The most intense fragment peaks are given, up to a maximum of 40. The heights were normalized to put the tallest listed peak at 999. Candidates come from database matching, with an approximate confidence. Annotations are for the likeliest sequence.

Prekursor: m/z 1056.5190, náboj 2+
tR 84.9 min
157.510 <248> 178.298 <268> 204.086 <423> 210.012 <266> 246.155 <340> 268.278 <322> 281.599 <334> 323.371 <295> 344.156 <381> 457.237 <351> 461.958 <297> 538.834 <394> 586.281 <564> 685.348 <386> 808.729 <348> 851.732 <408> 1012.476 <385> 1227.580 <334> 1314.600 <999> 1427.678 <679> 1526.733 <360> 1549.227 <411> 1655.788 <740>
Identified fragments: 246.155 -> y2 +AR; 1012.476 -> y8; 1227.580 -> y10 +NT; 1314.600 -> y11 +S; 1427.678 -> y12 +L; 1526.733 -> y13 +V; 1655.788 -> y14 +E; 344.156 -> b3 +[Carbamidomethyl]-ATN; 457.237 -> b4 +I; 586.281 -> b5 +E; 685.348 -> b6 +V
Shortlist:
#1 [Carbamidomethyl]-ATNIEVLSNTFQFTNEAR | long shot, 35%
#2 something else | likely, 65%
Neutral mass: 2111.023 Da

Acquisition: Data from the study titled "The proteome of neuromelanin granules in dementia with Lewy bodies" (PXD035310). This one is from Homo sapiens. Exploratory study of the proteome of neuromelanin granules and the surrounding substantia nigra tissue, isolated by laser microdissection from post-mortem brains of dementia with Lewy bodies cases and healthy controls. Global label-free data-dependent proteomics was validated by targeted parallel reaction monitoring. Proteolytic enzyme: trypsin. Instrument: Orbitrap Fusion Lumos; fragmentation: HCD.